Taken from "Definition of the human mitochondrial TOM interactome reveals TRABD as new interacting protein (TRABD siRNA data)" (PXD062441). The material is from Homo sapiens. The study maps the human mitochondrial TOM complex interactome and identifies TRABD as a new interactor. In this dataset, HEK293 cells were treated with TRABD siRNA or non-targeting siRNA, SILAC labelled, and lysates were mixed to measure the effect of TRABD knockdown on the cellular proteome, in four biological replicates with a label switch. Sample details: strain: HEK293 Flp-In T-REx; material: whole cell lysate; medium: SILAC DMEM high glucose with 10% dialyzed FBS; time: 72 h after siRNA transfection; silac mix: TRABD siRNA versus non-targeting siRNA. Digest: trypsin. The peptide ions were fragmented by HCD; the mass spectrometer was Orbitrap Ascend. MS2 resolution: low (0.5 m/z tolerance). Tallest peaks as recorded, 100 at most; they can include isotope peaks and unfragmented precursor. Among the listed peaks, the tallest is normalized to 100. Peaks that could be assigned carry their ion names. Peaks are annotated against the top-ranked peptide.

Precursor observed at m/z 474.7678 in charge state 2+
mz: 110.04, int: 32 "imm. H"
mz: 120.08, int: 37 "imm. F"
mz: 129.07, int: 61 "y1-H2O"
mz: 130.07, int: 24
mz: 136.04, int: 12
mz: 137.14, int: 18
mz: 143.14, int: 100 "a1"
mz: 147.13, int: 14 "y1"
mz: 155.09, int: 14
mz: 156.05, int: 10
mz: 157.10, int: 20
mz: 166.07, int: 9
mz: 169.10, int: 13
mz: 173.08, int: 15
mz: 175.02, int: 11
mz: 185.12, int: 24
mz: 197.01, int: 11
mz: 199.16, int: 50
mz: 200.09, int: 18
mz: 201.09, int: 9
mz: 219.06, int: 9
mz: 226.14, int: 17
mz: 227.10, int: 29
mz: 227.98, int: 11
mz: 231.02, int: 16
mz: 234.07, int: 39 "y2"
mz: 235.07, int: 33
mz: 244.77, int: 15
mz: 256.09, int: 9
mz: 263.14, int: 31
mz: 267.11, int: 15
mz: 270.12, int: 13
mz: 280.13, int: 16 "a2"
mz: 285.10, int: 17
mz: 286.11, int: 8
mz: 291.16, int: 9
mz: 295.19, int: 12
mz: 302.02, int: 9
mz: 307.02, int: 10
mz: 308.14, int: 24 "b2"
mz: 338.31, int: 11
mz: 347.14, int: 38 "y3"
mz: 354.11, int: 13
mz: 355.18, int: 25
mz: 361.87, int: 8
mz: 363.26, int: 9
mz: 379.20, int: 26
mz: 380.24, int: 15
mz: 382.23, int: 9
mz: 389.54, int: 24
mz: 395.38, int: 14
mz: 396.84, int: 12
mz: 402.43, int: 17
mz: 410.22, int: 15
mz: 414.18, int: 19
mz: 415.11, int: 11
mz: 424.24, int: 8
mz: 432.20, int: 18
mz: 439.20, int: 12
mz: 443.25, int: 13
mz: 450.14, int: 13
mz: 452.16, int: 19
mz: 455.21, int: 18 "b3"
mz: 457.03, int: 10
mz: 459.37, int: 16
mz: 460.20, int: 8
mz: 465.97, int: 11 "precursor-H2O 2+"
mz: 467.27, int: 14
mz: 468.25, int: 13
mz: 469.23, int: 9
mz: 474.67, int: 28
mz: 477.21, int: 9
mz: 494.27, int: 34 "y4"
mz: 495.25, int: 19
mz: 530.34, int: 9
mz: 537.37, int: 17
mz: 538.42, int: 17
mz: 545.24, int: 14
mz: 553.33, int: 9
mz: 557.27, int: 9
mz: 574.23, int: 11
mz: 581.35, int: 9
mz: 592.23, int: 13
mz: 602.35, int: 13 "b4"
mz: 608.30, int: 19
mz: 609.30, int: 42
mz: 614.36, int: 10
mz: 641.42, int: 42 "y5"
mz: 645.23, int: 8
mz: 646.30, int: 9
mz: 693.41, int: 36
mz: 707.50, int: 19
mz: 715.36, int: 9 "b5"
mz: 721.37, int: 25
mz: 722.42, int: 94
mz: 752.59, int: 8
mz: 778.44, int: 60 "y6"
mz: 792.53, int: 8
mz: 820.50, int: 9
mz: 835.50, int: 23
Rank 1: (+57.02)-IHFFLSK
Chance of being right: 80%
Observed mass: 947.521 Da